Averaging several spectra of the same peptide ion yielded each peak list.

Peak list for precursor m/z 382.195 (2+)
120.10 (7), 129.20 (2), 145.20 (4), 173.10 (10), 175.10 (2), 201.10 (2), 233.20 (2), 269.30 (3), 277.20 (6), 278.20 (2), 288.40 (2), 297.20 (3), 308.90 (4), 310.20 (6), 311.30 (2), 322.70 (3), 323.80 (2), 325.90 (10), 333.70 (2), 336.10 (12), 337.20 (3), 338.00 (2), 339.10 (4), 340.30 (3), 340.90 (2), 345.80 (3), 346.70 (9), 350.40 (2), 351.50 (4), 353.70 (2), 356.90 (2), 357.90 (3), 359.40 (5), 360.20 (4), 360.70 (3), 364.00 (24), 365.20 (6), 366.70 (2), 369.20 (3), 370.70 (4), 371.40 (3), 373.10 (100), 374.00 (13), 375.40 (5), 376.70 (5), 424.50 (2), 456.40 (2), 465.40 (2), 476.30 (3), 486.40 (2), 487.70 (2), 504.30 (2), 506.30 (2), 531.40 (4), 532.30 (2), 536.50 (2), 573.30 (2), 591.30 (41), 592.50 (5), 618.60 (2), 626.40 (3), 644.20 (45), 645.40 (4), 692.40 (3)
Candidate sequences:
* ATDKDIT - very likely, 90%
Calculated monoisotopic mass: 762.3759 Da
Protein: Ribosyldihydronicotinamide dehydrogenase [quinone] (NQO2, P16083)
Position in protein: 51-57
Organism: Homo sapiens
Stretches of unproven order: K4-D5
Matched peaks:
y1	120.10
a2	145.20
b2	173.10
y2	233.20
y6²⁺	346.70
precursor-H2O²⁺	373.10
y4	476.30
y5-H2O	573.30
y5	591.30
b6-H2O	626.40
b6	644.20
y6	692.40

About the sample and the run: The sample material stems from Homo sapiens. Which fragmentation method? CID. Fragment masses are of low resolution, good to about 0.5 m/z.